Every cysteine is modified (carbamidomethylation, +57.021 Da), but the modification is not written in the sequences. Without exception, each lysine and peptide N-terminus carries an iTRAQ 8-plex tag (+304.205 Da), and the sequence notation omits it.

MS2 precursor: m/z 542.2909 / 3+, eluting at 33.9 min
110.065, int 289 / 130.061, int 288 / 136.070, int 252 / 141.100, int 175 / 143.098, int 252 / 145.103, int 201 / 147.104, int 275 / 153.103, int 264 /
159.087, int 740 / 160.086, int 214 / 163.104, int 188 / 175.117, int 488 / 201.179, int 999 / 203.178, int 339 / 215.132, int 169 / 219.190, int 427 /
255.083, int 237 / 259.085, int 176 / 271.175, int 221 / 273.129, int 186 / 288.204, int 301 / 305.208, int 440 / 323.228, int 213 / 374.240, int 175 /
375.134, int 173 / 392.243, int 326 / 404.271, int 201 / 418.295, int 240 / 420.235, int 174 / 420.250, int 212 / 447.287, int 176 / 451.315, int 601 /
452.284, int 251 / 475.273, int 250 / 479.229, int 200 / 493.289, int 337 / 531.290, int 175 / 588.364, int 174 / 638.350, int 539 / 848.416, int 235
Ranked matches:
  STLGNWMNEIR 0.99
Calculated mass: 1623.8346 Da
Precursor mass error: +10.0 ppm
Matched intensity: 23%
Backbone bonds with an ion: 6 of 10
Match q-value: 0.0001
Observed mass: 1623.851 Da
Order not shown by the fragments: L3-N5, W6-M7, N8-E9
Peaks accounted for: {"175.117": "y(1)", "271.175": "y(2)-NH3", "288.204": "y(2)", "375.134": "int. MNE", "392.243": "b(1)", "475.273": "b(2)-H2O", "493.289": "b(2)", "531.290": "y(4)", "588.364": "b(3)-H2O", "848.416": "y(6)"}

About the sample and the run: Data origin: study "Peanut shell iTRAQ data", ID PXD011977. The biological material was derived from Arachis hypogaea. Sample conditions: run type: fraction series; material: shell; extract: high-pH reversed-phase peptide fraction; itraq channels: mixed treatment conditions. Digestion of the proteins employed trypsin. Data were collected on TripleTOF 5600.